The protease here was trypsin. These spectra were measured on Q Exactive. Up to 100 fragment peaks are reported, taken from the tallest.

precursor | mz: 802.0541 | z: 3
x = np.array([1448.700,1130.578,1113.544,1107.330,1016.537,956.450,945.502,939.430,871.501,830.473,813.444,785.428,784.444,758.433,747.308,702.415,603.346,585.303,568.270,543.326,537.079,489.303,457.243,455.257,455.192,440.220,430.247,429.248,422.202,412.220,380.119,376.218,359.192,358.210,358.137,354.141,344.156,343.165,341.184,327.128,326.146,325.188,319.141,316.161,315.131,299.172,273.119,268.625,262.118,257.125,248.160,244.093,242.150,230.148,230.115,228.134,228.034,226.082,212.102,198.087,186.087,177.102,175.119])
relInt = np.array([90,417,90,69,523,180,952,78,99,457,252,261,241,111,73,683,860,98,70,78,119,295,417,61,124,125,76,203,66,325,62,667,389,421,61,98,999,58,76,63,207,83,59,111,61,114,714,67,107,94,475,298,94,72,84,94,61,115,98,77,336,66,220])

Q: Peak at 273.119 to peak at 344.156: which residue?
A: Taking the difference yields 71.037, in agreement with alanine (A), residue mass 71.037.

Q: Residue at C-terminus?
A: K, that is, lysine.

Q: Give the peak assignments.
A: 248.160 (y(2)), 376.218 (y(3)), 489.303 (y(4)), 603.346 (y(5)), 702.415 (y(6)), 830.473 (y(7)), 945.502 (y(8)), 1016.537 (y(9)), 1130.578 (y(10)), 1448.700 (y(14)), 273.119 (b(3)), 344.156 (b(4)), 457.243 (b(5)), 585.303 (b(6)), 956.450 (b(9)), 230.148 (y(2)-H2O), 358.210 (y(3)-H2O), 359.192 (y(3)-NH3), 813.444 (y(7)-NH3), 1113.544 (y(10)-NH3), 326.146 (b(4)-H2O), 327.128 (b(4)-NH3), 568.270 (b(6)-NH3), 316.161 (a(4)), 429.248 (a(5)), 186.087 (int AN), 212.102 (int QT-H2O), 226.082 (int NE-H2O), 228.134 (int QV), 230.115 (int QT), 242.150 (int LQ), 244.093 (int NE), 257.125 (int QQ), 262.118 (int FN), 299.172 (int NAL), 315.131 (int ADQ), 319.141 (int GFN), 358.137 (int NEGG), 455.257 (int QVNI)

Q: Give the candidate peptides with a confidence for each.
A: SANALQQNEGGGFNADQVNIQTK
Match probability: 99%
Runners-up: nothing close

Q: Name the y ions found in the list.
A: y2, y3, y4, y5, y6, y7, y8, y9, y10 and y14.

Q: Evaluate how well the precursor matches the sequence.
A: The error is -0.4 ppm relative to the theoretical m/z of 802.0544.

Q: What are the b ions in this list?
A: b3, b4, b5, b6 and b9.

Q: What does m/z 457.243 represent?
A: Ion b(5) is the peak at m/z 457.243: the first 5 residues (SANAL), charge 1+.